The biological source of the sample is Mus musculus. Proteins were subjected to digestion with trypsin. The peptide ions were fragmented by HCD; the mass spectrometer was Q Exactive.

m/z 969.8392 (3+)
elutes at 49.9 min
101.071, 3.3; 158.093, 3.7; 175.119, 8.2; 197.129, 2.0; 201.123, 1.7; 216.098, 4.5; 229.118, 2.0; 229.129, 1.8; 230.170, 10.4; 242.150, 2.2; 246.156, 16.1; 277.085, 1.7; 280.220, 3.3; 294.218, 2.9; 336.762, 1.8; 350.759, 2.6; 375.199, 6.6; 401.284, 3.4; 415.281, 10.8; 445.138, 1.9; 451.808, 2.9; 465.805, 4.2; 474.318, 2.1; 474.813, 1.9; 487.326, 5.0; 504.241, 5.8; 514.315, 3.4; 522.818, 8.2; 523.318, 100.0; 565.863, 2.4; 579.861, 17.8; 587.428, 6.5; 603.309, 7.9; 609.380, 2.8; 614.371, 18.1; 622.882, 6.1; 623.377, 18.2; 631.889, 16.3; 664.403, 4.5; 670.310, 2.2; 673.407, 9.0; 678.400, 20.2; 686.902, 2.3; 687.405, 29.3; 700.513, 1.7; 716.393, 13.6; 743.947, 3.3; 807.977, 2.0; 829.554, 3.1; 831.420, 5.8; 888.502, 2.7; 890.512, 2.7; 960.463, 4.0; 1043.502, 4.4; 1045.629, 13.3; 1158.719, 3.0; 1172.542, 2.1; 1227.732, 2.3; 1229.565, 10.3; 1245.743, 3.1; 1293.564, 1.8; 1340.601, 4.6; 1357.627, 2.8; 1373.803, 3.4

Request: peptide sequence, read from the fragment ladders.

Precursor record: m/z 969.8392 | charge 3+ | neutral mass 2906.496 Da.

In the y series, reading runs from the C-terminus and begins at water plus a proton (19.018):
y1 175.119: +156.101 = R
y2 246.156: +71.037 = A
y3 375.199: +129.043 = E
y4 504.241: +129.042 = a gap consistent with E
y5 603.309: +99.068 = V
y6 716.393: +113.084 = L/I
y7 831.420: +115.027 = D
y8 960.463: +129.043 = E
y? 1293.564: +333.101 = possibly M(+15.99) + W
Intact peptide (MH+) less the final y ion: 1613.94 = a gap that this step does not resolve

b series from the N-terminal end, starting value H+ (1.007):
b1 587.428: +586.421 = K(+229.16) with the terminal +229.16
b2 700.513: +113.085 = L/I
b3 829.554: +129.041 = E
b5 1045.629: +216.075 = possibly D + T, or E + S
b6 1158.719: +113.090 = L/I
b7 1245.743: +87.024 = S
b8 1373.803: +128.060 = Q

Across the two ladders, b 1373.803 to the complement of y 1293.564: 241.14 = possibly L/I + Q

Result: [TMT6plex]-K[TMT6plex]LE[gap 216.075]LSQ[gap 241.14][gap 333.101]EDLV[gap 129.042]EAR, incomplete where a mass is shown. Mass does not tell L from I, so L stands for either.

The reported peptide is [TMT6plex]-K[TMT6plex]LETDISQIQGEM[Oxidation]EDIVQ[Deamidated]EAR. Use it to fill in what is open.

- TD: calculated 216.075, observed 216.075
- IQ: calculated 241.143, observed 241.14
- GEM[Oxidation]: calculated 333.099, observed 333.101
- Q[Deamidated]: calculated 129.043, observed 129.042
Whole peptide: calculated 2906.495 Da, measured 2906.496.

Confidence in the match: 99%
Fragment ions:
175.119	y1
246.156	y2
375.199	y3
504.241	y4
603.309	y5
716.393	y6
831.420	y7
960.463	y8
1293.564	y11
587.428	b1
294.218	b1^2
700.513	b2
350.759	b2^2
829.554	b3
415.281	b3^2
465.805	b4^2
1045.629	b5
523.318	b5^2
1158.719	b6
579.861	b6^2
1245.743	b7
623.377	b7^2
1373.803	b8
687.405	b8^2
743.947	b9^2
807.977	b10^2
158.093	y1-NH3
229.129	y2-NH3
1043.502	y9-CH4SO
1172.542	y10-CH4SO
1229.565	y11-CH4SO
1357.627	y12-CH4SO
514.315	b5-H2O^2
1227.732	b7-H2O
614.371	b7-H2O^2
678.400	b8-H2O^2
201.123	int. IS
216.098	int. SQ
229.118	int. DI
242.150	int. QI
277.085	int. EM[Oxidation]
101.071	Imm-Q
230.170	intact tag